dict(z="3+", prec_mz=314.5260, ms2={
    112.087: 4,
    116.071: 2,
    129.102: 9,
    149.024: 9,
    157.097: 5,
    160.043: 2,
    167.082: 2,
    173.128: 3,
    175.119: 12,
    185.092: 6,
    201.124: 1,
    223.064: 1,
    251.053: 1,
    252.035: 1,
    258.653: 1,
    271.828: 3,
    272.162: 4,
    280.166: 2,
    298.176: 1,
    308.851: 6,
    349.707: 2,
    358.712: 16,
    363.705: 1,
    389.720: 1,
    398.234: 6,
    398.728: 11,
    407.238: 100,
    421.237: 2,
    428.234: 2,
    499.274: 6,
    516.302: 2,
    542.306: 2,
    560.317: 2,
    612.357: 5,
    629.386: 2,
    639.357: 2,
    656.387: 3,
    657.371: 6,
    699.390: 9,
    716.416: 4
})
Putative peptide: KPSLANRR, 0.99
Theoretical neutral mass: 940.5566 Da | Matched intensity: 84% | Bonds covered: 5 of 7 | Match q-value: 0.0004 | Source protein: Large ribosomal subunit protein bL17 (rplQ, Q2SU54) | Species: Burkholderia thailandensis | Observed mass: 940.556 Da
Fragment ions: 175.119 (y_1), 516.302 (y_4), 258.653 (y_4++), 629.386 (y_5), 716.416 (y_6), 358.712 (y_6++), 407.238 (y_7++), 271.828 (y_7+++), 157.097 (b_3++), 428.234 (y_3-NH3), 499.274 (y_4-NH3), 612.357 (y_5-NH3), 699.390 (y_6-NH3), 349.707 (y_6-H2O++), 398.234 (y_7-H2O++), 398.728 (y_7-NH3++), 308.851 (precursor-NH3+++), 167.082 (int PS-H2O), 173.128 (int SL-CO), 185.092 (int PS), 201.124 (int SL), 272.162 (int SLA), 280.166 (int PSL-H2O), 298.176 (int PSL), 639.357 (int PSLANR), 112.087 (imm R-NH3)

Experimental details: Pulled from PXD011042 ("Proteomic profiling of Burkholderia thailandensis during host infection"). Species in the dataset: Homo sapiens and Burkholderia thailandensis. Conditions of this sample: extract: total lysate (input); fraction: gel band 10. The digesting enzyme was trypsin. Analysis was carried out on Q Exactive.